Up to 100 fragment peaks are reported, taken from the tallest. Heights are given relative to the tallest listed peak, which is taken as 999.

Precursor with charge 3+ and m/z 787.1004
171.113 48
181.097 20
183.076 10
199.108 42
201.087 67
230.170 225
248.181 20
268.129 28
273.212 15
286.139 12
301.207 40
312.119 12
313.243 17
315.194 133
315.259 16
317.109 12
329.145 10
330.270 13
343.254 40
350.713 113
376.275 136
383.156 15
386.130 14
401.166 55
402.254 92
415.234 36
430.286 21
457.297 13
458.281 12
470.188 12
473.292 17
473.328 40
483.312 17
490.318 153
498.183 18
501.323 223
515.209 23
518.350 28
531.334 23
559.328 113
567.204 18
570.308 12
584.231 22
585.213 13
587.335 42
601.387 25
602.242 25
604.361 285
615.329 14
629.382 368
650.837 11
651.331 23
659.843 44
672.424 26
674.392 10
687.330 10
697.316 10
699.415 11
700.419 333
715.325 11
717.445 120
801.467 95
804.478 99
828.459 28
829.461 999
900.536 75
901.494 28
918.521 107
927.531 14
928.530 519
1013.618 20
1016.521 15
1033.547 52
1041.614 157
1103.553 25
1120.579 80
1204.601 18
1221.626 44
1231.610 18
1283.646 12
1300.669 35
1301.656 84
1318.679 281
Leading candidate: (tmt)-ATVQAEVIPTSDNSLNNK(tmt)
ID confidence: secure
Theoretical neutral mass: 2358.2796 Da; Mass error: -0.1 ppm; Backbone bonds with an ion: 17 of 17; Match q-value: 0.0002; Organism: Drosophila melanogaster; Precursor neutral mass: 2358.279 Da
Peak identities:
* 829.46 = b6
* 928.53 = b7
* 629.38 = b4
* 700.42 = b5
* 604.36 = y3
* 1318.68 = y10
* 230.17 = intact tag
* 501.32 = b3
* 1041.61 = b8
* 490.32 = y2
* 376.28 = y1
* 717.45 = y4
* 350.71 = y4-NH3++
* 918.52 = y6
* 804.48 = y5
* 801.47 = a6
* 402.25 = b2
* 1301.66 = y10-NH3
* 1120.58 = y8
* 900.54 = a7
* 201.09 = internal AE
* 401.17 = internal PTSD
* 1033.55 = y7
* 171.11 = internal PT-CO
* 1221.63 = y9
* 659.84 = y10++
* 587.34 = y3-NH3
* 199.11 = internal PT
* 301.21 = b1
* 473.33 = a3
* 1300.67 = y10-H2O
* 268.13 = internal PTS-H2O
* 901.49 = y6-NH3
* 672.42 = a5
* 602.24 = internal PTSDNS
* 1103.55 = y8-NH3
* 601.39 = a4
* 515.21 = internal PTSDN
* 651.33 = y10-NH3++
* 1013.62 = a8
* 181.10 = internal PT-H2O
* 1204.60 = y9-NH3
* 473.29 = y2-NH3
* 483.31 = b3-H2O
* 1016.52 = y7-NH3
* 273.21 = a1
* 317.11 = internal SDN
* 286.14 = internal PTS
* 650.84 = y10-H2O++
* 183.08 = internal AE-H2O
* 329.15 = internal QAE

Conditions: The analysed material came from Drosophila melanogaster. The sample: run type: fraction series; strain: w1118; material: thorax (skeletal muscle), male; mixed conditions: age 1 week and 8 weeks; fraction: 12. Peptides were produced with trypsin as the protease. Acquisition: HCD on Orbitrap Fusion.